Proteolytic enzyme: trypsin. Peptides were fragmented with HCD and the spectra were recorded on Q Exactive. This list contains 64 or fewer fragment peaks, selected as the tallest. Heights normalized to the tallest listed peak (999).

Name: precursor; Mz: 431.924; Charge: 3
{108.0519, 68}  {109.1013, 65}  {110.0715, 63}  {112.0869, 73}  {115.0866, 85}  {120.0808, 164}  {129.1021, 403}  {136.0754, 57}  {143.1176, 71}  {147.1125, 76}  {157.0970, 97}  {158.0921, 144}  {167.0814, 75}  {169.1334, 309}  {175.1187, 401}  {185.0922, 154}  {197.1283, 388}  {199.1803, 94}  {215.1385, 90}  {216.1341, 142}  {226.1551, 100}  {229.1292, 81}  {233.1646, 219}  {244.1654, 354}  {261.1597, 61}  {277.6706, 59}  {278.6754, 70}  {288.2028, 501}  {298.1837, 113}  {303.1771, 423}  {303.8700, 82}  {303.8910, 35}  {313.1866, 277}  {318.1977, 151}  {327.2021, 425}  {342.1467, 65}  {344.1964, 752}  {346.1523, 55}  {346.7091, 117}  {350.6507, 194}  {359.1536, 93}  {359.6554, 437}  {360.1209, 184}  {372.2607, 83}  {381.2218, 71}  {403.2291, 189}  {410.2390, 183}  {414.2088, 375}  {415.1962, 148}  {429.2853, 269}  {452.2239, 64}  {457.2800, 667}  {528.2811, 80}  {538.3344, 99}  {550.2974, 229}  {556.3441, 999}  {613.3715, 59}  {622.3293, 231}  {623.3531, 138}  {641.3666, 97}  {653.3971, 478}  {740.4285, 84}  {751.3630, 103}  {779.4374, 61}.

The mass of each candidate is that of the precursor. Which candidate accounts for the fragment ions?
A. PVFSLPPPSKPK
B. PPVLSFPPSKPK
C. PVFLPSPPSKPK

Select C (PVFLPSPPSKPK).

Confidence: 99%
Fragment annotation: 147.1125 is y1; 244.1654 is y2; 372.2607 is y3; 556.3441 is y5; 278.6754 is y5^2; 653.3971 is y6; 327.2021 is y6^2; 740.4285 is y7; 197.1283 is b2; 344.1964 is b3; 457.2800 is b4; 641.3666 is b6; 129.1021 is y1-H2O; 226.1551 is y2-H2O; 538.3344 is y5-H2O; 318.1977 is y6-H2O^2; 410.2390 is y8-H2O^2; 623.3531 is b6-H2O; 169.1334 is a2; 429.2853 is a4; 613.3715 is a6; 157.0970 is int PS-CO; 167.0814 is int PS-H2O; 185.0922 is int PS; 216.1341 is int SK; 233.1646 is int FL-CO; 261.1597 is int FL; 313.1866 is int PSK; 120.0808 is imm. F